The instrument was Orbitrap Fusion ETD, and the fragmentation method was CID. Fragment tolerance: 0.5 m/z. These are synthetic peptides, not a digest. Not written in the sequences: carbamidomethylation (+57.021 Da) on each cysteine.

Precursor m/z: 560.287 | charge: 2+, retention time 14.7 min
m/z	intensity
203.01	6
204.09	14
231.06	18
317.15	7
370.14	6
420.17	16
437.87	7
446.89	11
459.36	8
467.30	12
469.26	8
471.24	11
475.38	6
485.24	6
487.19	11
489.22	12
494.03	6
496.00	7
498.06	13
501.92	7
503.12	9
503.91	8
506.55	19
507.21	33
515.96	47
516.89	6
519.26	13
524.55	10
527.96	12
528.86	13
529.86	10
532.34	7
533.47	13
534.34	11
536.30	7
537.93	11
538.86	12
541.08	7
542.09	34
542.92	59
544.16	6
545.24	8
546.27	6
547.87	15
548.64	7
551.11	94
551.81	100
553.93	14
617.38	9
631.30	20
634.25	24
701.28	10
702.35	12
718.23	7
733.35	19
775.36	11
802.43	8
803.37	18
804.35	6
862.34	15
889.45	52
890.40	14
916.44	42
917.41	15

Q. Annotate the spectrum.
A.
204.09: y2 +NA
317.15: y3 +L
489.22: y5 +AT
617.38: y6 +K
802.43: y8 +GQ
889.45: y9 +S
231.06: b2 +TE
503.12: b5 +SGQ
631.30: b6 +K
702.35: b7 +A
803.37: b8 +T
916.44: b9 +L
515.96: b10^2 +N
471.24: y5-18
485.24: b5-18
203.01: a2
775.36: a8
551.11: p-18^2
804.35: b8+i
890.40: y9+i
917.41: b9+i

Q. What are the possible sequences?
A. TESGQKATLNA [0.99]

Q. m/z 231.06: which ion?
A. It is b2 at m/z 231.06: the first 2 residues (TE), charge 1+.